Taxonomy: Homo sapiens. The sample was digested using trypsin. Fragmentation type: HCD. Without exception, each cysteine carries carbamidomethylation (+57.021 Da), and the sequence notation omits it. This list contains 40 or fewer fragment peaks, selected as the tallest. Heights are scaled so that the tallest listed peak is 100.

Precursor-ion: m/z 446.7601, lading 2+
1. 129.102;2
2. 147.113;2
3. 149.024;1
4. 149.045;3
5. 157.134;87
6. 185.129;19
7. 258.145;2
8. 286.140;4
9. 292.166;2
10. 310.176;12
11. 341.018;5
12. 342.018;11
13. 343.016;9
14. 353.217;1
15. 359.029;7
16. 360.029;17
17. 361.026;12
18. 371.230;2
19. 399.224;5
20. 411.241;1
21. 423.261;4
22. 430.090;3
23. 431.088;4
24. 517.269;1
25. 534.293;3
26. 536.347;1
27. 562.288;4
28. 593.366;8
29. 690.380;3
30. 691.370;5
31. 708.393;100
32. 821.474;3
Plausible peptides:
  ALN[Deamidated]GLLYK, almost certain, 99%
Modifications: deamidation on N3
Molecular formula: C42H69N9O12
Intensity explained: 74%
Bonds covered: 7 of 7
Neutral mass: 891.506 Da
Stretches of unproven order: none
Fragment ions: y_1-H2O = 129.10; y_1 = 147.11; a_2 = 157.13; b_2 = 185.13; int. LN[Deamidated]G = 286.14; y_2-H2O = 292.17; y_2 = 310.18; int. LN[Deamidated]GL = 399.22; y_7²⁺ = 411.24; y_3 = 423.26; y_4 = 536.35; y_5 = 593.37; y_6-NH3 = 691.37; y_6 = 708.39; y_7 = 821.47